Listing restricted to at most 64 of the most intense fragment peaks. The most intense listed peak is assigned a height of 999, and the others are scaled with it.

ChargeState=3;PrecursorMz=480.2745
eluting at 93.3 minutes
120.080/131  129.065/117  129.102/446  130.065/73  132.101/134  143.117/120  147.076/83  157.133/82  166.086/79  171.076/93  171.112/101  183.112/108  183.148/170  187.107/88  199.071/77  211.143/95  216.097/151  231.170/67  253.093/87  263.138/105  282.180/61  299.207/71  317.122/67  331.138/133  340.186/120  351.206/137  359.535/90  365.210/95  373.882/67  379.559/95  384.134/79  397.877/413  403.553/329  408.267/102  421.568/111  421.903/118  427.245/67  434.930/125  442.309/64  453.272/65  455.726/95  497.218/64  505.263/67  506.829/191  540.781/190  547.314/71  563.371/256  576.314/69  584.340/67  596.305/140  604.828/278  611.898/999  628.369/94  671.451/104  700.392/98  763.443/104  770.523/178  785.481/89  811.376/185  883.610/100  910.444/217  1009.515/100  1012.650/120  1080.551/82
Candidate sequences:
- KAVVGEKIMHDVI: fairly confident
Chemical formula: C64H111N17O18S; Organism: Homo sapiens; Residues the ladder does not order: K1-V3, V4-E6, K7-H10
Explained peaks:
mz,ion
604.828,b11++
596.305,b11-NH3++
132.101,y1
183.112,b2-NH3
299.207,b3
547.314,b10++
584.340,b6
231.170,y2
282.180,b3-NH3

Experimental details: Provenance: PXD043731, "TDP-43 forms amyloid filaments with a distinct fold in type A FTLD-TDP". The specimen is from Homo sapiens. The digestion used chymotrypsin. Precursors were fragmented using HCD; instrument: Orbitrap Eclipse.